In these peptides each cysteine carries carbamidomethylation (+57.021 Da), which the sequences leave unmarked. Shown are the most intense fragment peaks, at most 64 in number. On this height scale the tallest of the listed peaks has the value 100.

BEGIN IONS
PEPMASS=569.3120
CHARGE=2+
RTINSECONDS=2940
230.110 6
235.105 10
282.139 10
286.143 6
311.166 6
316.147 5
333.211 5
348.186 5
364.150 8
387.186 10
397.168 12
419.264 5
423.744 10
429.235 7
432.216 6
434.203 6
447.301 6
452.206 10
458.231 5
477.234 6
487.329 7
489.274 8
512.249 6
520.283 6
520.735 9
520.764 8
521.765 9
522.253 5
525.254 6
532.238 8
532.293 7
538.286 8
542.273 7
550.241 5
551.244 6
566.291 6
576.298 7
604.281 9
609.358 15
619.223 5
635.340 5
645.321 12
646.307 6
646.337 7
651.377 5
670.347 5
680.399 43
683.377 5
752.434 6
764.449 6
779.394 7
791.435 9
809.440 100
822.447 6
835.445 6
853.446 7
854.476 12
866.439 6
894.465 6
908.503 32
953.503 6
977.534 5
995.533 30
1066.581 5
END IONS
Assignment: AASVQ(deam)AYLVSK
P(correct): 99%
Formula: C51H84N12O17
Theoretical neutral mass: 1136.6077 Da
Error: +1.5 ppm
Share of listed intensity explained: 49%
Backbone bonds with an ion: 7 of 10
What each peak is:
  333.211 y3
  609.358 y5
  680.399 y6
  809.440 y7
  908.503 y8
  995.533 y9
  1066.581 y10
  230.110 b3
  458.231 b5
  791.435 y7-H2O
  977.534 y9-H2O
  489.274 y9-H2O 2+
  311.166 b4-H2O
  235.105 AY internal
  316.147 SVQ(deam) internal
  364.150 Q(deam)AY internal
  387.186 ASVQ(deam) internal
  477.234 Q(deam)AYL internal

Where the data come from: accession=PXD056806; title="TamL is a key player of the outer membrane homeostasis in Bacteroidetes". Biological source: Flavobacterium johnsoniae. Sample details: medium: CYE medium. Protein cleavage by trypsin. Which instrument? timsTOF Pro.